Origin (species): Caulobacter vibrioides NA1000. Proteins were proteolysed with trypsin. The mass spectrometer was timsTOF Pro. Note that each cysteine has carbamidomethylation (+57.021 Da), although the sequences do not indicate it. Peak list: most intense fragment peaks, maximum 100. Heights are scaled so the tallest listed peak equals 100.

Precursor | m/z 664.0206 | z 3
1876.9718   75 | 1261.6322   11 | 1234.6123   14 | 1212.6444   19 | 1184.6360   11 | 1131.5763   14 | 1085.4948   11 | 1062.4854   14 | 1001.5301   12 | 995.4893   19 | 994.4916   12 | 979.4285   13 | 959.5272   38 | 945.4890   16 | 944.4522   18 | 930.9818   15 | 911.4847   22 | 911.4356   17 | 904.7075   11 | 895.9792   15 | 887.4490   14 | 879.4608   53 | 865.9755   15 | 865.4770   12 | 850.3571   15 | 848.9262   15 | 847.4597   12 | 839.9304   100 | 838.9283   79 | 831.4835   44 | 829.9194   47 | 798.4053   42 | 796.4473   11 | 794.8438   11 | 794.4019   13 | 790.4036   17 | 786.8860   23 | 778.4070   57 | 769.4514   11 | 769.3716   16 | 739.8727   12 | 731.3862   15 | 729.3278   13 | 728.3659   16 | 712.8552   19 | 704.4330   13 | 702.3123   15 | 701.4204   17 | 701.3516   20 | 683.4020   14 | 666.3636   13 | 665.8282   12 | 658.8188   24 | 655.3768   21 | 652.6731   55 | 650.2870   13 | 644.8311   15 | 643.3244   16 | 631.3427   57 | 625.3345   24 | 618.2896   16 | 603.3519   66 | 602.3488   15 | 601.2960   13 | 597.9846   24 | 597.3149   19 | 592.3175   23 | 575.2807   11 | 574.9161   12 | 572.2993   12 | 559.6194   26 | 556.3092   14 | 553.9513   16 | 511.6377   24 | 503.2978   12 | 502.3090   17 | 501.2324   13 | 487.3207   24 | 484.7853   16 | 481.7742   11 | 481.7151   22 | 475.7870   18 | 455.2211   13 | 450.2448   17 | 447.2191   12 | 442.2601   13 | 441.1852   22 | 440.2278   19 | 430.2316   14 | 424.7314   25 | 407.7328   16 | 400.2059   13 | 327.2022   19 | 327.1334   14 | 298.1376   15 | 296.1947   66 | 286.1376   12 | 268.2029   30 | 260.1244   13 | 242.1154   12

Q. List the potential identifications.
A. LSLPTKENLDTFEQAVGK, 99%

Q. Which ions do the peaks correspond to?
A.
m/z 296.1947: b3-H2O
m/z 327.2022: int PTK
m/z 440.2278: y8(2+)
m/z 556.3092: b10(2+)
m/z 559.6194: y15(3+)
m/z 597.3149: y16(3+)
m/z 631.3427: y6
m/z 739.8727: y13(2+)
m/z 769.4514: b7
m/z 778.4070: y7
m/z 790.4036: y14(2+)
m/z 829.9194: y15-H2O(2+)
m/z 838.9283: y15(2+)
m/z 865.4770: b8-H2O
m/z 879.4608: y8
m/z 994.4916: y9
m/z 1212.6444: b11
m/z 1876.9718: y17